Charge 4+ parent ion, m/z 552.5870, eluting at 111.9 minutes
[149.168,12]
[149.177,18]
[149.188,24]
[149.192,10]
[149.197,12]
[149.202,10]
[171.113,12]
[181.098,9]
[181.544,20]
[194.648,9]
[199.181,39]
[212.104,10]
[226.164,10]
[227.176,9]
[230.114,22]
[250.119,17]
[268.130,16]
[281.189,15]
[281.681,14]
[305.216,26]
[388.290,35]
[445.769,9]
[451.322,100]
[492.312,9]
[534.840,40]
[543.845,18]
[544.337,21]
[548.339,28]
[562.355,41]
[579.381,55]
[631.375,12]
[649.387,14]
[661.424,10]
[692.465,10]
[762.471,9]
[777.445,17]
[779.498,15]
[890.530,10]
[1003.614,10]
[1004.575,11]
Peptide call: IIDK[+304.2071]TQLNPTSLQK[+304.2071] (90%)
Formula: C86[13C]14H173N21[15N]4O29
Calculated monoisotopic mass: 2206.3182 Da
Precursor error: +0.3 ppm
Explained intensity: 57%
Bond coverage: 6 of 13
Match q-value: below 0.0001
Order taken from the database: D3-Q6, L7-T10
Matched peaks: 199.181: a2; 212.104: int. NP; 226.164: y1++; 227.176: b2; 230.114: int. TQ; 281.681: y2-NH3++; 305.216: intact tag; 451.322: y1; 548.339: int. DK[+304.2071]; 562.355: y2-NH3; 579.381: y2; 631.375: int. DK[+304.2071]T-H2O; 649.387: int. DK[+304.2071]T; 661.424: int. IDK[+304.2071]; 692.465: y3; 762.471: y4-NH3; 777.445: int. DK[+304.2071]TQ; 779.498: y4; 1003.614: b6

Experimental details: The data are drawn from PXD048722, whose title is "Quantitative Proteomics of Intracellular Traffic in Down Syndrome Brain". The sample was prepared from Mus musculus. Sample conditions: strain: Ts65Dn x B6C3F1 offspring; material: cerebral cortex synaptic fraction; extract: Triton-insoluble synaptic fraction. Proteins were subjected to digestion with trypsin. Analysis was carried out on Orbitrap Fusion.